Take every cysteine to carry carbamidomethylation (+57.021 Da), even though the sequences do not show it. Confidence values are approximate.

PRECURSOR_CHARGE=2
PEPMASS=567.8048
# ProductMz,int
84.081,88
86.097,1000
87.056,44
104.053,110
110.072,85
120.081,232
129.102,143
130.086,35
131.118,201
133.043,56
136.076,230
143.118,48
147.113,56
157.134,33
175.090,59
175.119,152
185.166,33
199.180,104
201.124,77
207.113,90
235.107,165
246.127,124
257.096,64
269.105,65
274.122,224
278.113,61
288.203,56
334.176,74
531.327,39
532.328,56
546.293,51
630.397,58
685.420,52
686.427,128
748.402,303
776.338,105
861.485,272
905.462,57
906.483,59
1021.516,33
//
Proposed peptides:
1) LCISEMIIR 0.99
Modifications: only the fixed ones
Formula: C48H87N13O14S2
Monoisotopic mass: 1133.5937 Da
Precursor error: +1.2 ppm
Intensity explained: 50%
Bonds covered: 6 of 8
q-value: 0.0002
Protein: Clu domain-containing protein (NEMVEDRAFT_v1g60050, A7RFD0)
Position in protein: 740-748
Protein's organism: Nematostella vectensis
Precursor neutral mass: 1133.595 Da
Residues the ladder does not order: S4-E5, M6-I7
Ion assignments: 86.097: imm L/I; 104.053: imm M; 133.043: imm C(cam); 175.119: y1; 201.124: int IS; 246.127: a2; 274.122: b2; 288.203: y2; 532.328: y4; 748.402: y6; 861.485: y7; 1021.516: y8

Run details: Sample origin: Nematostella vectensis. Digestion was done with trypsin. Measured on Q Exactive. Multiply charged fragments may be listed at their singly charged m/z, since the data were charge-deconvoluted.